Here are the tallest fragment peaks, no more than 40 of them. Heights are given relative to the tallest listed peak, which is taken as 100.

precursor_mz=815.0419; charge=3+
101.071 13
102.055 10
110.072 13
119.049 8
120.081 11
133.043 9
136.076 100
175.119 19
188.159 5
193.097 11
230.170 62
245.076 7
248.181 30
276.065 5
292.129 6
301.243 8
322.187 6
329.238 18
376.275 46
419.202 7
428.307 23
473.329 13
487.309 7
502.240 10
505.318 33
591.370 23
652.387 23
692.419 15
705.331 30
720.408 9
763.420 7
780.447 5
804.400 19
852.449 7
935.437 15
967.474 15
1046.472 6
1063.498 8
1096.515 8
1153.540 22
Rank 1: (+229.16)-VVYTC(+57.02)DEGYQM(+15.99)VGEMNFR [0.65]; else (+229.16)-VVYTC(+57.02)DEGYQMVGEM(+15.99)NFR [0.25]
The doubt is over which residue is modified.
Protein: Complement factor H (CFH, Q28085) | Protein positions: 110-127
Matched peaks for the first candidate: 136.076 (immonium Y) | 230.170 (intact tag) | 428.307 (b2) | 591.370 (b3) | 1153.540 (b8) | 175.119 (y1) | 329.238 (b1) | 935.437 (y8-CH4SO) | 967.474 (b6) | 692.419 (b4) | 101.071 (immonium Q) | 120.081 (immonium F) | 102.055 (immonium E) | 133.043 (immonium C(cam)) | 1063.498 (y9-CH4SO) | 301.243 (a1) | 1096.515 (b7) | 419.202 (y3-NH3) | 852.449 (b5) | 245.076 (internal-DE) | 292.129 (internal-YQ) | 322.187 (y2) | 276.065 (internal-C(+57.02)D)

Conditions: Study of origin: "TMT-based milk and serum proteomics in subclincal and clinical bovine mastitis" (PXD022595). Sampled organism(s): Bos taurus. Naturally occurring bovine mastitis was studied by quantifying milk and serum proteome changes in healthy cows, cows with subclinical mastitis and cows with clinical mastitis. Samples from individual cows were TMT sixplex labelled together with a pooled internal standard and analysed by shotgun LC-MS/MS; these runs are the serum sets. BCA protein assay; 35 µg protein reduced (DTT), alkylated (IAA), acetone-precipitated, trypsin-digested; TMT sixplex labelling with pooled internal standard; DDA LC-MS/MS on Q Exactive. Recorded for this sample: material: serum. The digesting enzyme was trypsin. The mass spectrometer was Q Exactive.